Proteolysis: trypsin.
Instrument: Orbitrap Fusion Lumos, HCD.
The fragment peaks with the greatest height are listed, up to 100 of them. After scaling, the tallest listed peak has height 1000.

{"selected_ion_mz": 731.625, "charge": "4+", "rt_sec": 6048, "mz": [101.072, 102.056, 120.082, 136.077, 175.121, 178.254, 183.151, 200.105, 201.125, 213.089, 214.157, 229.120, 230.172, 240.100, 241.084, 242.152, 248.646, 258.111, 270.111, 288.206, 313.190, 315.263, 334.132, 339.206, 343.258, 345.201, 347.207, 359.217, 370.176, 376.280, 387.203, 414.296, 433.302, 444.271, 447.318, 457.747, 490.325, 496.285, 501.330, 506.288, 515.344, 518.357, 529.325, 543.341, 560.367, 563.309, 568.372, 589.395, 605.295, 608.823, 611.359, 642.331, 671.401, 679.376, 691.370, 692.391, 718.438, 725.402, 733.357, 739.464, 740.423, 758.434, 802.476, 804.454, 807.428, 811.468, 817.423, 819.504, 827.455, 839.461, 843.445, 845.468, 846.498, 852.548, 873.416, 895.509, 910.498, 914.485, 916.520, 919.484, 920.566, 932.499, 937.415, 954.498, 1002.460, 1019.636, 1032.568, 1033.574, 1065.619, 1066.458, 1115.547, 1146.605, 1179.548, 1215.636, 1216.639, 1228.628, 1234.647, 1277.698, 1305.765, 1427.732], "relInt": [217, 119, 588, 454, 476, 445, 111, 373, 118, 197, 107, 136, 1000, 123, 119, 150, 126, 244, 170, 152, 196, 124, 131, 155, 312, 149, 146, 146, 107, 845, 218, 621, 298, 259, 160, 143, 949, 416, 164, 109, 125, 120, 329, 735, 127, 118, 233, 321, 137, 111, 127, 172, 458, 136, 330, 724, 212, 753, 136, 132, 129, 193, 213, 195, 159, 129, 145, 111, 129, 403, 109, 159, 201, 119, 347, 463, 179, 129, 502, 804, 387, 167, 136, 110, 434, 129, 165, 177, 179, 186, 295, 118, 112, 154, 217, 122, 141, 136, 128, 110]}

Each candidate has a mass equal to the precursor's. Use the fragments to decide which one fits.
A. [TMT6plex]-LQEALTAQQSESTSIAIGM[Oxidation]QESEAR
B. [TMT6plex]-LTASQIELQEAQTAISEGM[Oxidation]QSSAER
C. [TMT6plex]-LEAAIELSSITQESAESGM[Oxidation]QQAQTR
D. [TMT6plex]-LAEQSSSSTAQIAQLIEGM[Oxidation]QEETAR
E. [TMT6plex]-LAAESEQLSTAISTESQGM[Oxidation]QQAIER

Answer: D ([TMT6plex]-LAEQSSSSTAQIAQLIEGM[Oxidation]QEETAR). Tally of matched b and y ions: 3 for A, 3 for B, 3 for C, 14 for D and 3 for E.

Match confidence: 99%
Peak annotations: 175.12 -> y1, 347.21 -> y3, 605.30 -> y5, 733.36 -> y6, 937.42 -> y8, 1066.46 -> y9, 1179.55 -> y10, 343.26 -> b1, 414.30 -> b2, 543.34 -> b3, 671.40 -> b4, 758.43 -> b5, 845.47 -> b6, 932.50 -> b7, 873.42 -> y8-CH4SO, 1002.46 -> y9-CH4SO, 1115.55 -> y10-CH4SO, 1228.63 -> y11-CH4SO, 1427.73 -> y13-CH4SO, 740.42 -> b5-H2O, 827.46 -> b6-H2O, 914.49 -> b7-H2O, 315.26 -> a1, 515.34 -> a3, 101.07 -> Q immonium, 102.06 -> E immonium, 230.17 -> cleaved tag